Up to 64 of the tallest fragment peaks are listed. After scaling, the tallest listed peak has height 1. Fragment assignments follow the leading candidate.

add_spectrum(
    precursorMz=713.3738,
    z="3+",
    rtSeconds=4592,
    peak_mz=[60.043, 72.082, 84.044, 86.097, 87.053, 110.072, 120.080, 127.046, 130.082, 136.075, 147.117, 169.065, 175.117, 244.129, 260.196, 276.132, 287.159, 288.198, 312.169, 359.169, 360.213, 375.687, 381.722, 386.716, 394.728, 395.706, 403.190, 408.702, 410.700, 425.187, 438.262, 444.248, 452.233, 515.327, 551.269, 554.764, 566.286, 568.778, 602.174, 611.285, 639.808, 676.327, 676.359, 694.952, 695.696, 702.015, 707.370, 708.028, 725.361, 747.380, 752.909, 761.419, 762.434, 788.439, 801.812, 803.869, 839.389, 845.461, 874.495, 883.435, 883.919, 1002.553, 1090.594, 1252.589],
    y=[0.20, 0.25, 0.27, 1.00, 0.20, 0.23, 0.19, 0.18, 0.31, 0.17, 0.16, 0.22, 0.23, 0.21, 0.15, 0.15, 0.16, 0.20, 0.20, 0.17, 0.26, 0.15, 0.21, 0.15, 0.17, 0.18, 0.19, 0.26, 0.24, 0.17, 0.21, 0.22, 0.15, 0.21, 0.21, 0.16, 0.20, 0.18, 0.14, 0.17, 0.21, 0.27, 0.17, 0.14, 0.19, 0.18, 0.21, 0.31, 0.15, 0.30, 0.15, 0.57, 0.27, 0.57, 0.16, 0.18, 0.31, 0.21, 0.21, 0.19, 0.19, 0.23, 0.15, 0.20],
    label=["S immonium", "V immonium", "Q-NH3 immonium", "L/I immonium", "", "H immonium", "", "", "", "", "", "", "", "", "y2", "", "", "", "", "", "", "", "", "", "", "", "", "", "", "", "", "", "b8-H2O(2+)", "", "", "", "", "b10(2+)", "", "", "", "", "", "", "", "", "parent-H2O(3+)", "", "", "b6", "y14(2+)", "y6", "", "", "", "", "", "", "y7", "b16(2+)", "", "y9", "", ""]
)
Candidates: {"VWHPNISSQSGAIC[Carbamidomethyl]LDILK": 0.90}
Molecular formula: C95H152N26O28S | Calculated monoisotopic mass: 2137.0990 Da | Precursor mass error: +0.3 ppm | Bond coverage: 7 of 18 | Order not shown by the fragments: V1-N5, S7-S10, G11-A12, C14-D16, L18-K19

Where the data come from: Species sampled: Morus alba. The sample: material: suspension culture cells; extract: total protein, phenol extraction, tryptic digest; treatment: control (unelicited); time: 72 h. Cleaved with trypsin. Mass spectrometer: 6550 iFunnel Q-TOF LC/MS. Fragmentation method: CID.